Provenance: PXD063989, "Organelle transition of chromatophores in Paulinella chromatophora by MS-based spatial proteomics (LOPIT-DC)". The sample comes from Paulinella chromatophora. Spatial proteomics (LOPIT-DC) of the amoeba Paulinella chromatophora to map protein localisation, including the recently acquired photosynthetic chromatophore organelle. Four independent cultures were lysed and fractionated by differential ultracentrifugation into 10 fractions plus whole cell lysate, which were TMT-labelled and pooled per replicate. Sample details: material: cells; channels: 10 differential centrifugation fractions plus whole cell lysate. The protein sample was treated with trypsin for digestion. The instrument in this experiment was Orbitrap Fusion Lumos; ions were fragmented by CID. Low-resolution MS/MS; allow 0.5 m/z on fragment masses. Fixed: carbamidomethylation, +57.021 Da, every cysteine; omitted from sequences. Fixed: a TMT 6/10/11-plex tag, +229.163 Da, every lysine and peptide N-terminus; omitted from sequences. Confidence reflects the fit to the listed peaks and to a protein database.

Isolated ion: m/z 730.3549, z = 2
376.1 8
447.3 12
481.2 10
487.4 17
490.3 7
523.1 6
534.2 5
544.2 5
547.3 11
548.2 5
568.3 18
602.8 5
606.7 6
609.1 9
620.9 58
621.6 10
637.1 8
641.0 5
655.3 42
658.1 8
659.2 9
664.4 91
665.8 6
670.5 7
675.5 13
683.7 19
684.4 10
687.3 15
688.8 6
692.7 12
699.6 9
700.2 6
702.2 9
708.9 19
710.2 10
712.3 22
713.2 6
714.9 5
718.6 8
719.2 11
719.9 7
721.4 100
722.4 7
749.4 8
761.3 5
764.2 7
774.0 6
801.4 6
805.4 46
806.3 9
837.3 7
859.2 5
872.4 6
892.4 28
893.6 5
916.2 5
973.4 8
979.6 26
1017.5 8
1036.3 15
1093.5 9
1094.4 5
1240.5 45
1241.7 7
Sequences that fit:
* GSLGGGFSSGGFSGG	high
Molecular formula: C60[13C]4H95N16[15N]O22
Theoretical neutral mass: 1458.6942 Da
Precursor mass error: +0.7 ppm
Observed mass: 1458.695 Da
Cleavage: one end was not made by the enzyme
Order not fixed by the main ion series: G1-L3, G6-F7, S13-G15
Annotation:
481.2: y6
487.4: b3
544.2: b4
568.3: y7
637.1: y8-H2O
655.3: y8
721.4: prec-H2O++
805.4: b7
806.3: b7 iso1
859.2: y10
892.4: b8
916.2: y11
973.4: y12
979.6: b9
1036.3: b10
1093.5: b11
1094.4: b11 iso1
1240.5: b12
1241.7: b12 iso1